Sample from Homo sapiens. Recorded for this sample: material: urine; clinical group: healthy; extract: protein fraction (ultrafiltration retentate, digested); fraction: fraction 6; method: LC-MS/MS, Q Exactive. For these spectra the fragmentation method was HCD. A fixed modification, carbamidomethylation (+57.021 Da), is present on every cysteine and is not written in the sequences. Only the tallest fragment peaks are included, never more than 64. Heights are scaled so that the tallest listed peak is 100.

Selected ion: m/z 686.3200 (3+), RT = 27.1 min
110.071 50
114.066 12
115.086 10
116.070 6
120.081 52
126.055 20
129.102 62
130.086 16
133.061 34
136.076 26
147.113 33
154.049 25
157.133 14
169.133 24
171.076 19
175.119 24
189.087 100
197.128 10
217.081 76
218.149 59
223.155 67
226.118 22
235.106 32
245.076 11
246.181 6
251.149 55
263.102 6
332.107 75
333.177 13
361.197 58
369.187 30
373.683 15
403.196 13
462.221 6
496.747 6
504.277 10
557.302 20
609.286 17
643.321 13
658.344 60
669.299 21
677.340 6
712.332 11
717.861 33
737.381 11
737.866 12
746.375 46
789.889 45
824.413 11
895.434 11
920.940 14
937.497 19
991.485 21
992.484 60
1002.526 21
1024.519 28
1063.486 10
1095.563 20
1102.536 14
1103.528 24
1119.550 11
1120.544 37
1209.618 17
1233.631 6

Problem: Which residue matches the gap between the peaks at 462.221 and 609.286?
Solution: The spacing of 147.065 matches phenylalanine (F), whose residue mass is 147.068.

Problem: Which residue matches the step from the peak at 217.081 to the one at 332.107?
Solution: Peak-to-peak difference 115.026; matches aspartate (D), residue mass 115.027.

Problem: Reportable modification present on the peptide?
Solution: No.

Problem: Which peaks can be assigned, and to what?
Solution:
mz,ion
120.081,Imm-F
129.102,y1-H2O
130.086,y1-NH3
147.113,y1
189.087,a2
217.081,b2
218.149,y2
226.118,int PQ
235.106,int FS
245.076,int ED
263.102,int DF
332.107,b3
333.177,y3
462.221,y4
609.286,y5
717.861,y13++
737.381,y6
737.866,y14-NH3++
746.375,y14++
789.889,y15++
920.940,y17++
937.497,y8
1024.519,y9
1095.563,y10
1209.618,y11

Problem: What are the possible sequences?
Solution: SEDFSGPQNASSLKFEDAK (99%)

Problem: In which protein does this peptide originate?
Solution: Calpastatin (CAST, P20810), residues 516 to 534.

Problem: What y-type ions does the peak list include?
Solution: y1, y2, y3, y4, y5, y6, y8, y9, y10, y11, y13, y14, y15 and y17.